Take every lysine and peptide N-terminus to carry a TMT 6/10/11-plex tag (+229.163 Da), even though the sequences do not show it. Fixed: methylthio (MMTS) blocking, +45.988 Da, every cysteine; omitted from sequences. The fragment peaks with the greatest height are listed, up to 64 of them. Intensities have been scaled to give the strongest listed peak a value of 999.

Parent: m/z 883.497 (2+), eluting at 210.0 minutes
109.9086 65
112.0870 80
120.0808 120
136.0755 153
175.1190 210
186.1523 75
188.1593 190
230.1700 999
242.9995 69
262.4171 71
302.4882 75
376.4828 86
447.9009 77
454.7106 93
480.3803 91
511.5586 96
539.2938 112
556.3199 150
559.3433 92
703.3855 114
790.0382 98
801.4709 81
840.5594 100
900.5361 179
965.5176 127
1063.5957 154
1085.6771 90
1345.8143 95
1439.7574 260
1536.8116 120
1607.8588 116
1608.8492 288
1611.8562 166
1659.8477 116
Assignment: PPYTIVYFPVQGR
Reliability: very strong, 99%
Elemental formula: C83[13C]4H129N18[15N]O20
Bond coverage: 6 of 12
Stretches of unproven order: P2-I5, P9-G12
Fragment matches:
112.0870  imm R-NH3
120.0808  imm F
136.0755  imm Y
175.1190  y1+
230.1700  whole tag
539.2938  y5-NH3+
556.3199  y5+
559.3433  a3+
703.3855  y6+
801.4709  b5+
900.5361  b6+
965.5176  y8+
1063.5957  b7+
1439.7574  y12+

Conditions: The sample is from Oryctolagus cuniculus. Recorded for this sample: strain: New Zealand White; material: left ventricular myocardium; tmt channels: daunorubicin-treated and saline control, 3 animals each. enzyme=trypsin. Acquired on Q Exactive with HCD.